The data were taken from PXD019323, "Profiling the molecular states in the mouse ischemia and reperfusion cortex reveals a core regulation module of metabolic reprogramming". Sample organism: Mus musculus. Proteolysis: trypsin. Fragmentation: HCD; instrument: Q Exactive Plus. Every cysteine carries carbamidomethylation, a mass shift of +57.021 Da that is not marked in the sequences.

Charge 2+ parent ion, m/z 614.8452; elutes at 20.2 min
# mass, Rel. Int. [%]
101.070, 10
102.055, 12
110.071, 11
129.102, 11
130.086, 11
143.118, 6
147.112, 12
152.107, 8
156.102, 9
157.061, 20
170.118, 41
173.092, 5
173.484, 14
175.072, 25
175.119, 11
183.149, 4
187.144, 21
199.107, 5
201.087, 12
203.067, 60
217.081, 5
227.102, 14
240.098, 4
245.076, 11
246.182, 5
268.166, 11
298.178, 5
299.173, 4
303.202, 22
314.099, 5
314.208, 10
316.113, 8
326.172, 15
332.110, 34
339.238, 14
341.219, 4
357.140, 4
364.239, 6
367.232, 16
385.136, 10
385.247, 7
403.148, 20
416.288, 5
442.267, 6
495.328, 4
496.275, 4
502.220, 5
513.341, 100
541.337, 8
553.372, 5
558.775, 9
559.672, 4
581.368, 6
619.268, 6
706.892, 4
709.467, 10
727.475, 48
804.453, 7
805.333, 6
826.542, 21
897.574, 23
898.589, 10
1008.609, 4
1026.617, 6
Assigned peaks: 147.112 y1 +K | 246.182 y2 +V | 303.202 y3 +G | 416.288 y4 +L | 513.341 y5 +P | 727.475 y6 +K[+86.0368] | 364.239 y6^2 | 826.542 y7 +V | 897.574 y8 +A | 1026.617 y9 +E | 203.067 b2 +SD | 332.110 b3 +E | 403.148 b4 +A | 502.220 b5 +V | 129.102 y1-H2O | 130.086 y1-NH3 | 1008.609 y9-H2O | 314.099 b3-H2O | 385.136 b4-H2O | 175.072 a2 | 173.092 int EA-CO | 201.087 int EA | 217.081 int DE-CO | 245.076 int DE | 268.166 int PLG | 314.208 int VK[+86.0368] | 316.113 int DEA | 367.232 int PLGV | 385.247 int AVK[+86.0368] | 102.055 imm E
Rank 1: SDEAVK[+86.0368]PLGVK [90%]
Calculated mass: 1227.6711 Da; Backbone bonds with an ion: 9 of 10; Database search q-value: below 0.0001; Protein match: Fatty acid synthase (Fasn, P19096); Protein positions: 523-533; Organism: Mus musculus